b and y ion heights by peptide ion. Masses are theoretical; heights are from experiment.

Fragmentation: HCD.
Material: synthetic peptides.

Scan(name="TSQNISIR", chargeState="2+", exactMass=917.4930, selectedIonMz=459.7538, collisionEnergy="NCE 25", ms2=[(175.119, 21, "y1"), (189.087, 37, "b2"), (288.203, 13, "y2"), (317.146, 2, "b3"), (365.714, 29, "y6^2"), (375.235, 78, "y3"), (409.230, 19, "y7^2"), (431.188, 14, "b4"), (488.319, 34, "y4"), (544.273, 7, "b5"), (602.362, 100, "y5"), (730.421, 91, "y6"), (817.453, 20, "y7")])

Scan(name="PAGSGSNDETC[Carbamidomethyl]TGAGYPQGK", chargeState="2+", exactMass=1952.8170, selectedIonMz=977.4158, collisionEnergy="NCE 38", ms2=[(147.113, 4, "y1"), (169.097, 13, "b2"), (204.134, 24, "y2"), (226.119, 60, "b3"), (313.151, 5, "b4"), (332.193, 12, "y3"), (429.246, 100, "y4"), (571.247, 4, "b7"), (592.309, 8, "y5"), (649.330, 9, "y6"), (686.274, 7, "b8"), (720.367, 6, "y7"), (777.389, 6, "y8"), (815.317, 4, "b9"), (878.437, 4, "y9")])

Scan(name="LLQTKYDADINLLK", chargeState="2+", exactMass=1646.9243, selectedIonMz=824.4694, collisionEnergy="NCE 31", ms2=[(147.113, 32, "y1"), (227.175, 34, "b2"), (260.197, 35, "y2"), (355.234, 39, "b3"), (373.281, 14, "y3"), (456.282, 17, "b4"), (487.324, 22, "y4"), (524.769, 9, "b9^2"), (581.311, 8, "b10^2"), (584.377, 8, "b5"), (596.832, 10, "y10^2"), (600.408, 37, "y5"), (638.333, 26, "b11^2"), (647.356, 11, "y11^2"), (694.875, 10, "b12^2"), (711.385, 34, "y12^2"), (715.435, 9, "y6"), (747.440, 14, "b6"), (767.927, 28, "y13^2"), (786.472, 24, "y7"), (862.467, 12, "b7"), (901.499, 36, "y8"), (1048.531, 31, "b9"), (1064.562, 100, "y9"), (1161.615, 14, "b10"), (1192.657, 36, "y10"), (1275.658, 22, "b11"), (1293.705, 46, "y11"), (1388.742, 11, "b12"), (1421.763, 8, "y12"), (1501.826, 3, "b13")])

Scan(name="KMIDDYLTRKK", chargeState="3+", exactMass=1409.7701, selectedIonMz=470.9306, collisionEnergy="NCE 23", ms2=[(147.113, 7, "y1"), (260.143, 2, "b2"), (266.682, 2, "y4^2"), (275.208, 1, "y2"), (323.224, 4, "y5^2"), (373.227, 1, "b3"), (404.756, 25, "y6^2"), (431.309, 2, "y3"), (462.269, 10, "y7^2"), (488.254, 3, "b4"), (519.783, 6, "y8^2"), (532.357, 16, "y4"), (568.792, 1, "b9^2"), (576.325, 38, "y9^2"), (603.281, 18, "b5"), (632.840, 22, "b10^2"), (641.845, 100, "y10^2"), (645.441, 7, "y5"), (766.344, 8, "b6"), (808.504, 1, "y6"), (879.428, 1, "b7"), (1038.558, 3, "y8"), (1136.577, 1, "b9")])

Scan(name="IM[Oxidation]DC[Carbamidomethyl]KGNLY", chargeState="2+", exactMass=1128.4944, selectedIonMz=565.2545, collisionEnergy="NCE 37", ms2=[(182.081, 100, "y1"), (261.127, 36, "b2"), (295.165, 24, "y2"), (361.154, 4, "b6^2"), (376.154, 19, "b3"), (418.175, 13, "b7^2"), (474.717, 1, "b8^2"), (536.184, 12, "b4"), (594.325, 21, "y5"), (664.279, 3, "b5"), (721.301, 8, "b6"), (754.355, 20, "y6"), (835.344, 34, "b7"), (869.382, 15, "y7"), (948.428, 2, "b8"), (1016.418, 9, "y8")])

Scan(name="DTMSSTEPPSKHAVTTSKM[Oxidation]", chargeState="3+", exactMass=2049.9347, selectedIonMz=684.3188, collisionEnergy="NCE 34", ms2=[(166.053, 17, "y1"), (217.082, 28, "b2"), (294.148, 6, "y2"), (348.122, 5, "b3"), (381.180, 4, "y3"), (435.154, 8, "b4"), (445.724, 4, "y8^2"), (482.228, 5, "y4"), (583.276, 13, "y5"), (601.814, 11, "y11^2"), (650.340, 100, "y12^2"), (682.344, 6, "y6"), (714.861, 6, "y13^2"), (753.381, 6, "y7"), (765.385, 11, "y14^2"), (808.901, 25, "y15^2"), (852.417, 32, "y16^2"), (890.440, 6, "y8"), (917.937, 10, "y17^2"), (1202.620, 2, "y11"), (1299.673, 6, "y12")])

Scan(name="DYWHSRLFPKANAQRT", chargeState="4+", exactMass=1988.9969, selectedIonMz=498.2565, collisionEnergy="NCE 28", ms2=[(120.066, 11, "y1"), (159.092, 11, "Imm-W"), (279.098, 3, "b2"), (330.675, 1, "y6^2"), (404.225, 3, "y3"), (434.586, 3, "y11^3"), (443.249, 8, "y8^2"), (463.597, 18, "y12^3"), (475.262, 6, "y4"), (479.730, 2, "b7^2"), (509.283, 50, "y13^3"), (553.264, 4, "b8^2"), (571.310, 100, "y14^3"), (573.325, 2, "y10^2"), (589.305, 6, "y5"), (625.664, 4, "y15^3"), (660.342, 4, "y6"), (665.838, 2, "b10^2"), (694.891, 4, "y12^2"), (701.357, 3, "b11^2")])

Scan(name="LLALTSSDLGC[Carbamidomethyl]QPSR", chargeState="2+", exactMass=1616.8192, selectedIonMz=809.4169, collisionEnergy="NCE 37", ms2=[(175.119, 11, "y1"), (227.175, 100, "b2"), (262.151, 2, "y2"), (298.213, 64, "b3"), (359.204, 28, "y3"), (411.297, 2, "b4"), (487.262, 7, "y4"), (512.344, 1, "b5"), (604.272, 1, "y11^2"), (647.293, 8, "y5"), (704.314, 36, "y6"), (817.398, 55, "y7"), (932.425, 16, "y8"), (1019.457, 24, "y9"), (1106.490, 46, "y10"), (1207.537, 57, "y11"), (1320.621, 15, "y12"), (1391.658, 19, "y13"), (1504.742, 1, "y14")])

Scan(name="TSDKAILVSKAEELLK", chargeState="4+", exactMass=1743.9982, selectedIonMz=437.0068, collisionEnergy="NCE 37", ms2=[(147.113, 72, "y1"), (187.144, 2, "y3^2"), (189.087, 18, "b2"), (260.197, 42, "y2"), (304.114, 5, "b3"), (373.281, 18, "y3"), (415.753, 20, "y7^2"), (432.209, 20, "b4"), (459.269, 39, "y8^2"), (502.324, 18, "y4"), (503.246, 63, "b5"), (508.803, 17, "y9^2"), (565.345, 12, "y10^2"), (616.330, 32, "b6"), (621.887, 2, "y11^2"), (631.366, 27, "y5"), (657.406, 4, "y12^2"), (702.403, 100, "y6"), (729.414, 9, "b7"), (828.483, 3, "b8"), (830.498, 20, "y7"), (917.530, 49, "y8"), (1016.599, 8, "y9"), (1129.683, 4, "y10")])